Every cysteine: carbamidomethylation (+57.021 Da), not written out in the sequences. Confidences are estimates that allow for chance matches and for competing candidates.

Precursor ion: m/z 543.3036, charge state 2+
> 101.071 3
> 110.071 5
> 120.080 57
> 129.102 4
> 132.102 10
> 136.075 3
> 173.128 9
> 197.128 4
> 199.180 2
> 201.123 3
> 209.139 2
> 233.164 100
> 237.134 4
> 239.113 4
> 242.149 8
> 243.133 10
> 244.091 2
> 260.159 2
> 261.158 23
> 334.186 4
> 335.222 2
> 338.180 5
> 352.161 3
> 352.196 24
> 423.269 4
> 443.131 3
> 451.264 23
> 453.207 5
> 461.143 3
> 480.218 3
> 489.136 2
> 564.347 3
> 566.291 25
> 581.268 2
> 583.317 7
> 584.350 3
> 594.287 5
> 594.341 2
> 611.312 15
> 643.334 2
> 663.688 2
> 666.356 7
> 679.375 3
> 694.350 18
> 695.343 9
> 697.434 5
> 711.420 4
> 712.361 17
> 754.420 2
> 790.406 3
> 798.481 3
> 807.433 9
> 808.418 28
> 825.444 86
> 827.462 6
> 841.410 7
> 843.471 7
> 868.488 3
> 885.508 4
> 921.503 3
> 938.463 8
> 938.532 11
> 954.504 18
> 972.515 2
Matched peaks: 233.164 a2; 825.444 y7; 120.080 F immonium; 808.418 y7-17; 352.196 int. LTH; 451.264 int. LTHV; 261.158 b2; 694.350 y6-18; 954.504 b8; 712.361 y6; 611.312 y5; 938.532 y8; 132.102 y1; 243.133 y2-17; 807.433 y7-18; 695.343 y6-17; 242.149 y2-18; 110.071 H immonium; 338.180 int. THV; 453.207 int. THVD; 594.287 y5-17; 334.186 int. LTH-18; 239.113 int. TH; 237.134 int. HV; 711.420 b6; 352.161 int. HVD; 480.218 int. HVDQ; 921.503 y8-17; 101.071 Q immonium; 260.159 y2; 244.091 int. DQ; 594.341 b5-18; 209.139 int. HV-28
Putative peptide: FILTHVDQL - 99%
Modified residues: none; Elemental formula: C51H80N12O14; Calculated monoisotopic mass: 1084.5917 Da; Precursor mass error: +0.9 ppm; Backbone bonds with an ion: 7 of 8; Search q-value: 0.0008; Precursor neutral mass: 1084.593 Da; Residues the ladder does not order: H5-V6

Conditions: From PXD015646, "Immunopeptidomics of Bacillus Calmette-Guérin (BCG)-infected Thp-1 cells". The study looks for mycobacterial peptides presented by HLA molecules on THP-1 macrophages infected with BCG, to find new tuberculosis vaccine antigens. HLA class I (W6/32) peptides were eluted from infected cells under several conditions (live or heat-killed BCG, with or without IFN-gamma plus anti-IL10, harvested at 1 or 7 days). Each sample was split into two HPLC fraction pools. Recorded for this sample: organism: Homo sapiens infected with Mycobacterium bovis BCG; strain: THP-1; material: macrophage-like cells (PMA-differentiated); treatment: infection with BCG-GFP; extract: HLA class I-bound peptides (W6/32 immunoprecipitation); fraction: pooled odd HPLC fractions. Which protease was used? None; the peptides were measured undigested. MS instrument: Orbitrap Fusion Lumos.